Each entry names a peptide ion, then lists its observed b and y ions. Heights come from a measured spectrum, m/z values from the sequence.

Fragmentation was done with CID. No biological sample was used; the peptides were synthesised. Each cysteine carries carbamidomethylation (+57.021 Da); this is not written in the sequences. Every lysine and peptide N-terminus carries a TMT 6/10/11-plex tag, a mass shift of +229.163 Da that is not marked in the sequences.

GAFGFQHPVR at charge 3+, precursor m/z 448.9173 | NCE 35
[175.12, 0.11] "y1"|[254.65, 0.17] "y4++"|[274.19, 0.03] "y2"|[358.23, 0.05] "b2"|[371.24, 1.00] "y3"|
[392.22, 0.04] "y6++"|[420.73, 0.03] "y7++"|[487.76, 0.37] "b7++"|[494.26, 0.01] "y8++"|[505.30, 0.08] "b3"|
[508.30, 0.55] "y4"|[536.28, 0.02] "b8++"|[562.32, 0.52] "b4"|[585.82, 0.09] "b9++"|[636.36, 0.10] "y5"|
[709.39, 0.21] "b5"|[837.45, 0.30] "b6"|[840.45, 0.03] "y7"

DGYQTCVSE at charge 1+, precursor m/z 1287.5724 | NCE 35
[402.22, 0.05] "b2"|[565.28, 0.23] "b3"|[693.34, 0.51] "b4"|[794.39, 0.33] "b5"|[943.38, 0.02] "y8"|
[954.42, 1.00] "b6"|[1053.49, 0.96] "b7"|[1140.52, 0.59] "b8"

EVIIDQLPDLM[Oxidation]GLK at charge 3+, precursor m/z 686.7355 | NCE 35
[347.21, 0.02] "y4++"|[359.21, 0.01] "b1"|[376.28, 0.42] "y1"|[403.75, 0.02] "y5++"|[458.28, 0.02] "b2"|
[489.36, 0.08] "y2"|[509.79, 1.00] "y7++"|[546.38, 0.28] "y3"|[571.37, 0.18] "b3"|[630.37, 0.06] "y9++"|
[693.42, 0.11] "y4"|[799.48, 0.03] "b5"|[800.96, 0.02] "y12++"|[806.50, 0.02] "y5"|[921.53, 0.02] "y6"|
[927.53, 0.19] "b6"|[1018.58, 0.34] "y7"|[1040.62, 0.48] "b7"|[1131.66, 0.01] "y8"|[1252.70, 0.01] "b9"|
[1365.78, 0.02] "b10"